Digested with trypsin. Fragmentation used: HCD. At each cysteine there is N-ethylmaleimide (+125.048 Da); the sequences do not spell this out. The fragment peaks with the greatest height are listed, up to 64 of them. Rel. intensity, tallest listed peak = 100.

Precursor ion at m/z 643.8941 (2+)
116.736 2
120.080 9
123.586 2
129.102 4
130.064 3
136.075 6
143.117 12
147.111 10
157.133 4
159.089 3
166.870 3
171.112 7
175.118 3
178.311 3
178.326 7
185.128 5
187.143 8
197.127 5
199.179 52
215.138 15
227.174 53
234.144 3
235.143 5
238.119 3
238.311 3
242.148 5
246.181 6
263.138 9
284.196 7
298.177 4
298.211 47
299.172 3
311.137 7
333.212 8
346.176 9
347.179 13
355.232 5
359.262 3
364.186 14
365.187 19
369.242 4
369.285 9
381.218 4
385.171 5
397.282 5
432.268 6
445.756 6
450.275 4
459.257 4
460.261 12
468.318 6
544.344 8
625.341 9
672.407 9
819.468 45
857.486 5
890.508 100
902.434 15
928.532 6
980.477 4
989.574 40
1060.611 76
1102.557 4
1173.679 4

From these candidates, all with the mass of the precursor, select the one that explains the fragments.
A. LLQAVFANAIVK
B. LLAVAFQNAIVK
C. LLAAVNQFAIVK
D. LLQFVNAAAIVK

B; LLAVAFQNAIVK. Tally of matched b and y ions: 11 for A, 17 for B, 12 for C and 9 for D.

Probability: 99%
Assigned peaks:
mz,ion
120.080,imm(F)
129.102,y1-H2O
143.117,AV-CO internal
147.111,y1
157.133,LA-CO internal
171.112,AV internal
185.128,LA internal
199.179,a2
227.174,b2
242.148,AVA internal
246.181,y2
284.196,LAV internal
298.211,b3
299.172,NAI internal
355.232,LAVA internal
359.262,y3
369.285,a4
397.282,b4
445.756,y8++
468.318,b5
544.344,y5
672.407,y6
819.468,y7
857.486,b8
890.508,y8
928.532,b9
989.574,y9
1060.611,y10
1173.679,y11